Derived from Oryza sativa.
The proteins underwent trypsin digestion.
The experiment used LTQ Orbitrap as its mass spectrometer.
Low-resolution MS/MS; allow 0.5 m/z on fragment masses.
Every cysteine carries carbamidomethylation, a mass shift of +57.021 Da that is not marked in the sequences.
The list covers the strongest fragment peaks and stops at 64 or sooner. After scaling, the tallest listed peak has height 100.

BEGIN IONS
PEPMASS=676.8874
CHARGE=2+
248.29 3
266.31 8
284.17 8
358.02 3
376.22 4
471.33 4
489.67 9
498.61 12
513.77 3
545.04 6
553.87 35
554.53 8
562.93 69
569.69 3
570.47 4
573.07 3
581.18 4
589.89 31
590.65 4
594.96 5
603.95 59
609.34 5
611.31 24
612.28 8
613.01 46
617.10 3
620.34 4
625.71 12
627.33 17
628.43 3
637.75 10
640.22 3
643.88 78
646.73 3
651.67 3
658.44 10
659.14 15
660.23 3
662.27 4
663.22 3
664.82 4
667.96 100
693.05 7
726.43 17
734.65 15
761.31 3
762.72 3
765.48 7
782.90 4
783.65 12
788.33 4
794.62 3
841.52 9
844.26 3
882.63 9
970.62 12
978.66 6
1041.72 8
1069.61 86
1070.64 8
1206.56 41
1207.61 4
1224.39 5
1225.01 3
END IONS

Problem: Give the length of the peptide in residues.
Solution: 11 residues.

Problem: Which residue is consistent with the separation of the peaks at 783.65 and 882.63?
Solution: Observed 98.98, residue mass 99.07, matched to valine (V).

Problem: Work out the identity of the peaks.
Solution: 266.31 y2-H2O, 284.17 y2, 358.02 b3, 471.33 b4, 498.61 y8 2+, 553.87 y9-H2O 2+, 562.93 y9 2+, 570.47 b5, 603.95 b10 2+, 609.34 y5-H2O, 611.31 y10-H2O 2+, 620.34 y10 2+, 627.33 y5, 628.43 y5 13C, 667.96 parent-H2O 2+, 726.43 b6, 765.48 y6-H2O, 783.65 y6, 882.63 y7, 970.62 b8, 978.66 y8-NH3, 1069.61 b9, 1070.64 b9 13C, 1206.56 b10, 1207.61 b10 13C

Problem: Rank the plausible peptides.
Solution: LDELVRPFVHK
P(correct): 99%

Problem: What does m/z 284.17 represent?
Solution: m/z 284.17 = y2; the last 2 residues (HK), charge 1+.

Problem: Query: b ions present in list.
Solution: b3, b4, b5, b6, b8, b9 and b10.

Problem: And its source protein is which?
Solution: TOG domain-containing protein (OsJ_05362, A3A338), residues 541 to 551; it is shared, with other genes numbering 4.

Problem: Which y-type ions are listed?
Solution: y2, y5, y6, y7, y8, y9 and y10.